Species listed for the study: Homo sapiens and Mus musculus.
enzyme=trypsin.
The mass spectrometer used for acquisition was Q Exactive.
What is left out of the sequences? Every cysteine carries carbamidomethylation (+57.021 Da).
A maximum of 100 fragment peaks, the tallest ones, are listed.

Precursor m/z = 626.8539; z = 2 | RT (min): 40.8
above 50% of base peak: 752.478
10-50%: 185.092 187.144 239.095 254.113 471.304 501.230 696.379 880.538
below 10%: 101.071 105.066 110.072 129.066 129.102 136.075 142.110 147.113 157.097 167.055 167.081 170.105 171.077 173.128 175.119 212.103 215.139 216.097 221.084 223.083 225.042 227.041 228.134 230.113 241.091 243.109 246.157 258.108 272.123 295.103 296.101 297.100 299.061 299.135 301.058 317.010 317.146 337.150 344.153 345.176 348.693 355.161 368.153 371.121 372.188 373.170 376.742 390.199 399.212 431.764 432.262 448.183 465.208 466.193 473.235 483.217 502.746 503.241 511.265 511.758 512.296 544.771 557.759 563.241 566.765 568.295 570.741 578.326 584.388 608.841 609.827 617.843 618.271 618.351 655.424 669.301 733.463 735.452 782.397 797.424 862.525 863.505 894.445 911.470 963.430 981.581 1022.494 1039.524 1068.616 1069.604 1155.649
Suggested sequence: PSSTQPALPKAR (very strong)
Mods: none
Elemental formula: C54H93N17O17
Monoisotopic mass: 1251.6935 Da
Precursor mass error: -0.2 ppm
Intensity explained: 53%
Bond coverage: 10 of 11
Taxon: Homo sapiens
Order not fixed by the main ion series: P9-K10
Annotated peaks: 101.071: immonium Q, 157.097: a2, 167.081: b2-H2O, 175.119: y1, 185.092: b2, 212.103: int. TQ-H2O, 230.113: int. TQ, 246.157: y2, 254.113: b3-H2O, 272.123: b3, 299.135: int. STQ-H2O, 317.146: int. STQ, 345.176: a4, 355.161: b4-H2O, 373.170: b4, 376.742: y7^2, 432.262: y8-NH3^2, 471.304: y4, 473.235: a5, 483.217: b5-H2O, 501.230: b5, 578.326: y11^2, 584.388: y5, 617.843: precursor-H2O^2, 655.424: y6, 735.452: y7-NH3, 752.478: y7, 782.397: b8, 863.505: y8-NH3, 880.538: y8, 981.581: y9, 1068.616: y10, 1155.649: y11